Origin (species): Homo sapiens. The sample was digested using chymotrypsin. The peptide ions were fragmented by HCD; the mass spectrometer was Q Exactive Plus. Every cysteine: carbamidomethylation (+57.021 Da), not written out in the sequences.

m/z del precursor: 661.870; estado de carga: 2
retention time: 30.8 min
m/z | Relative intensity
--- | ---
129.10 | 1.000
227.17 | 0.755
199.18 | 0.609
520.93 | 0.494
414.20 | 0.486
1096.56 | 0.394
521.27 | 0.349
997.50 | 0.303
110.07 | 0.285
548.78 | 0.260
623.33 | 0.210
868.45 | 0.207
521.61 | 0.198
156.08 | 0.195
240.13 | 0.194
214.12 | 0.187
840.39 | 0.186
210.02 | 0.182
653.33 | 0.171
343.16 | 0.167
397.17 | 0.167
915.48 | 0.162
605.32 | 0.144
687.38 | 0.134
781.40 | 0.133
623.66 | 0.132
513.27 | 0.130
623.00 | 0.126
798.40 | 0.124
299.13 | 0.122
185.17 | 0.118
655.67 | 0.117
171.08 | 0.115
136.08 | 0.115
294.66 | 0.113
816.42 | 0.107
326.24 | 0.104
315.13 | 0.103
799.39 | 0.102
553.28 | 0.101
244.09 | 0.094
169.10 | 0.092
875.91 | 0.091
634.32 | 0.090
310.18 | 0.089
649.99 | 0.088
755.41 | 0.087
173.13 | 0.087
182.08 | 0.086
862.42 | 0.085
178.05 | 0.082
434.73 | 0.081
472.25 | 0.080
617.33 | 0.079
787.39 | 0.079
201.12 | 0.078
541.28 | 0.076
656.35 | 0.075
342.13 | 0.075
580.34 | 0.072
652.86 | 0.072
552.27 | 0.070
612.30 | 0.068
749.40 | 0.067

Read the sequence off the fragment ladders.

The precursor ion at m/z 661.870 carries charge 2+, so its neutral mass is 1321.725 Da.

From a start of water plus a proton (19.018), the y ions read from the C-terminal end:
y1 182.08: +163.06 = Y
y2 310.18: +128.10 = K
y4 552.27: +242.09 = tentatively N + Q, order unknown
y5 653.33: +101.06 = T
y7 868.45: +215.12 = tentatively K + S, order unknown
y8 997.50: +129.05 = E
y9 1096.56: +99.06 = V
Taking the last y ion from MH+ leaves 226.17 = possibly L/I + L/I

b series, N-terminal end first, starting from the mass of a proton (1.007):
b2 227.17: +226.16 = possibly L/I + L/I
b3 326.24: +99.07 = V

These steps get as far as [gap 226.16]VE[gap 215.12]T[gap 242.09]KY, leaving the gaps open.

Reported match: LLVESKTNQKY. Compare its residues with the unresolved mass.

226.16 = LL (calculated 226.168)
215.12 = SK (calculated 215.127)
242.09 = NQ (calculated 242.102)
Whole peptide: calculated 1321.724 Da, measured 1321.725.

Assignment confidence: 99%
Fragment annotation: {"182.08": "y(1)", "310.18": "y(2)", "552.27": "y(4)", "653.33": "y(5)", "868.45": "y(7)", "434.73": "y(7)²⁺", "997.50": "y(8)", "1096.56": "y(9)", "548.78": "y(9)²⁺", "605.32": "y(10)²⁺", "227.17": "b(2)", "326.24": "b(3)", "199.18": "a(2)", "652.86": "parent-H2O²⁺", "472.25": "int(KTNQ)", "136.08": "Imm-Y"}